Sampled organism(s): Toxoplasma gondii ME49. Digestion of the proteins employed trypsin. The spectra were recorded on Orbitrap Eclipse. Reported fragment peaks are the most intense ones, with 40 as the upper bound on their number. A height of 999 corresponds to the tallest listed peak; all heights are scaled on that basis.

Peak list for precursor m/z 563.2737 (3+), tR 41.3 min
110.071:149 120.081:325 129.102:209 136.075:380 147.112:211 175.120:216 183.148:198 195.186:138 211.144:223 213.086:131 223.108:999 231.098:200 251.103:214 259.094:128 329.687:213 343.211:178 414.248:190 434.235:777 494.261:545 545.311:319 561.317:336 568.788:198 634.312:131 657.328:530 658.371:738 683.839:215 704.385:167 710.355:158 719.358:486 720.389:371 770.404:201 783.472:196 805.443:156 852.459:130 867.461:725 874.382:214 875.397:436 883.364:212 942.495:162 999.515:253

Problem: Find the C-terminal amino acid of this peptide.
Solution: It is arginine (R).

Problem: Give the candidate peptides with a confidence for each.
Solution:
* SYATEHGHFPFAPAR	0.99

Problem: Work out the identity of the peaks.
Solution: 223.108 (a2), 658.371 (y6), 719.358 (y13^2), 136.075 (immonium Y), 561.317 (y5), 120.081 (immonium F), 999.515 (y9), 175.120 (y1), 683.839 (y12^2), 251.103 (b2), 329.687 (y6^2), 883.364 (b8), 231.098 (internal TE), 568.788 (y10^2), 414.248 (y4), 343.211 (y3), 942.495 (y8), 710.355 (y13-18^2), 805.443 (y7), 110.071 (immonium H), 213.086 (internal TE-18)

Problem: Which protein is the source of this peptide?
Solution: Transmembrane protein (TGME49_247770, A0A125YGP7), residues 138 to 152.

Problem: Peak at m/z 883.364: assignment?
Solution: m/z: 883.364 | Ion: b8 | Description: the first 8 residues (SYATEHGH), charge 1+